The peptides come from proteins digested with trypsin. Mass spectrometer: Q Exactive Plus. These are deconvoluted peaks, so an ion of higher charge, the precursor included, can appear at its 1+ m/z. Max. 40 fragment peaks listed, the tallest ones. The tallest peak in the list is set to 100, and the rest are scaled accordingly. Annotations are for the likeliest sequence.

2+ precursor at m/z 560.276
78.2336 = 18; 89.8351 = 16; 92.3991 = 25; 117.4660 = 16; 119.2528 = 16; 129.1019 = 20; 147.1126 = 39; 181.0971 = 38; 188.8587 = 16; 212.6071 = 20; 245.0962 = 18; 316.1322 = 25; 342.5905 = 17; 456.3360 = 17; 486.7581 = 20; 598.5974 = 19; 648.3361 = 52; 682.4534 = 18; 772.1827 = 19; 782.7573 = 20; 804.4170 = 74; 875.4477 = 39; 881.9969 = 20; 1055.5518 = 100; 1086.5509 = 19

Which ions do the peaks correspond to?
147.1126 -> y1, 648.3361 -> y6, 804.4170 -> y8, 875.4477 -> y9, 486.7581 -> y10^2+, 245.0962 -> b2, 316.1322 -> b3, 129.1019 -> y1-H2O, 181.0971 -> b2-CH4SO

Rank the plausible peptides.
M[Oxidation]PAGVTNQTGK, confident

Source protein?
Alpha-N-arabinofuranosidase (SAMN05444388_11737, A0A1M5VFM2), residues 367 to 377.